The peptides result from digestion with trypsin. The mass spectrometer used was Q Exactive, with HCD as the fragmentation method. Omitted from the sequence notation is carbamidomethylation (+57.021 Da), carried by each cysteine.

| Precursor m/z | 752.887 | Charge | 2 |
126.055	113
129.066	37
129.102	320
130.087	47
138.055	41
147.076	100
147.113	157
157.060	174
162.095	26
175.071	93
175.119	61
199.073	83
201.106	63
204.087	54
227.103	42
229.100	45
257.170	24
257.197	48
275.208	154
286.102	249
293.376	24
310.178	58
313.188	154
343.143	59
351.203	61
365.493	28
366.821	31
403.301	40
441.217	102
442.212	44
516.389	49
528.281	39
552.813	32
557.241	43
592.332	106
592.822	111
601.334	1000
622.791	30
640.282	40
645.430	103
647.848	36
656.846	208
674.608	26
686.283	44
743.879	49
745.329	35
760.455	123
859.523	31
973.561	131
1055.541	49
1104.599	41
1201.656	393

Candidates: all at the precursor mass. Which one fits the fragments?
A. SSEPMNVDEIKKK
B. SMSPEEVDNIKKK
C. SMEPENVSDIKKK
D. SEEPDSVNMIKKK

Candidate A: SSEPMNVDEIKKK. Looking at matched b and y ions, we get 14 for A, 5 for B, 4 for C and 4 for D.

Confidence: 99%
Fragment matches:
ion	m/z
y10++	601.33
y10+	1201.66
y1-H2O+	129.10
b3-H2O+	286.10
y11-H2O++	656.85
b2-H2O+	157.06
y1+	147.11
y2+	275.21
y8+	973.56
y6+	760.46
y10-NH3++	592.82
y10-H2O++	592.33
y5+	645.43
a2+	147.08
b2+	175.07
int(PM-CO)	201.11
int(PMN)	343.14
parent-H2O++	743.88
y4+	516.39
y2-H2O+	257.20
y1-NH3+	130.09
int(PM)	229.10
int(PMNVDE)	686.28
int(PMNV)	442.21
int(PMNVD)	557.24
int(EP)	227.10
y9+	1104.60
y3+	403.30
b7+	745.33
y9++	552.81
y7+	859.52